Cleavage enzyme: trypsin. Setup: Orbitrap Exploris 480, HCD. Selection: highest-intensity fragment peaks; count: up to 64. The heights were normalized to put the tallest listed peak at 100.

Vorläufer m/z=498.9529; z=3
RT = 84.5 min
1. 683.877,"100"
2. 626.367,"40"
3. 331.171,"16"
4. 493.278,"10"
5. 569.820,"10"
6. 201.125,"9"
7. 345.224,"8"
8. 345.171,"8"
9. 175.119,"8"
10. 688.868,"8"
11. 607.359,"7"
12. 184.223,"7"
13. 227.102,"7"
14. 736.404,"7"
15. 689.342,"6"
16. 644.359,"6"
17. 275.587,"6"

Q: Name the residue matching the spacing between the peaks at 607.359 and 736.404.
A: Delta = 129.045; match: glutamate (E) (residue mass 129.043).

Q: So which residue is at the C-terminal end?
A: Arginine (R)

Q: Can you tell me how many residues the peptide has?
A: Number of residues: 12.

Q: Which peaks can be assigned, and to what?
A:
- 175.119: y1
- 345.224: y3
- 607.359: y5
- 736.404: y6
- 569.820: y9²⁺
- 626.367: y10²⁺
- 683.877: y11²⁺
- 227.102: b2-NH3
- 493.278: prec-NH3³⁺

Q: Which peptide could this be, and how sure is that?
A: KDLFRVEYVIGR
Estimated confidence: 0.99

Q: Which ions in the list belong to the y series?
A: y1, y3, y5, y6, y9, y10 and y11.

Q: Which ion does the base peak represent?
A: What appears at m/z 683.877 is y11²⁺, namely the last 11 residues (DLFRVEYVIGR), charge 2+.